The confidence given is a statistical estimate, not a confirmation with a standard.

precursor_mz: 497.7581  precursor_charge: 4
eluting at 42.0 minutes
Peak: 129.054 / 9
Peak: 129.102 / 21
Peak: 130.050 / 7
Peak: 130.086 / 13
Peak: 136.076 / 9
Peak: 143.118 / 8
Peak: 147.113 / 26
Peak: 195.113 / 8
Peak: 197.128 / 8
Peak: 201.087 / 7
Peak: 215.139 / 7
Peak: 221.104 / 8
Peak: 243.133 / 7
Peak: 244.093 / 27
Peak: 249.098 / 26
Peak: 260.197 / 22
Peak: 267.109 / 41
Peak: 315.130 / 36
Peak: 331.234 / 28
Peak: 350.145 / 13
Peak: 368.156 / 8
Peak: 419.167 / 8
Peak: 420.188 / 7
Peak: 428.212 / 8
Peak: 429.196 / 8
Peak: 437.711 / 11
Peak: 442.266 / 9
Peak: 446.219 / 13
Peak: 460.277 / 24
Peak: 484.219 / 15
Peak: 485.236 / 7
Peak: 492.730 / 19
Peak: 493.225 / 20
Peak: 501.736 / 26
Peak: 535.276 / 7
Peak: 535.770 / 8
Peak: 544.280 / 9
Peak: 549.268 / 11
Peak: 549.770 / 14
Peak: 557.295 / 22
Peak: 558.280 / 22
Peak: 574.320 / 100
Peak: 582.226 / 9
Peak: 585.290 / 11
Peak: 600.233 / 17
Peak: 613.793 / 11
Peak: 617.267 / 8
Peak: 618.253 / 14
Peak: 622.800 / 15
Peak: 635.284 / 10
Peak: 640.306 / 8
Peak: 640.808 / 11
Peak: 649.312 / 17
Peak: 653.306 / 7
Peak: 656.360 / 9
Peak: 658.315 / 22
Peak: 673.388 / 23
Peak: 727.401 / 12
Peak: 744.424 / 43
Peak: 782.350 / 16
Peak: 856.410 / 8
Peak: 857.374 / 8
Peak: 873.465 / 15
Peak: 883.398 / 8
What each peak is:
147.113 y1
260.197 y2
331.234 y3
460.277 y4
574.320 y5
673.388 y6
744.424 y7
873.465 y8
267.109 b2
368.156 b3
618.253 b5
437.711 b7++
501.736 b8++
558.280 b9++
622.800 b10++
658.315 b11++
129.102 y1-H2O
130.086 y1-NH3
442.266 y4-H2O
557.295 y5-NH3
656.360 y6-NH3
727.401 y7-NH3
249.098 b2-H2O
350.145 b3-H2O
857.374 b7-NH3
429.196 b7-NH3++
492.730 b8-H2O++
493.225 b8-NH3++
549.268 b9-H2O++
549.770 b9-NH3++
613.793 b10-H2O++
649.312 b11-H2O++
201.087 int. EA
215.139 int. LE-CO
243.133 int. LE
244.093 int. NE
315.130 int. NEA
428.212 int. NEAI
136.076 immonium Y
Putative IDs: {"EHTSYKQQLEAVNEAIK": "99%"}
Theoretical neutral mass: 1987.0011 Da
Backbone bonds with an ion: 13 of 16
Protein match: Structural maintenance of chromosomes protein 2 (SMC2, O95347)
Position in protein: 832-848
Organism: Homo sapiens
Measured neutral mass: 1987.003 Da

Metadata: This sample is of Homo sapiens origin. Peptides were generated by digestion with trypsin. The fragments were produced by HCD.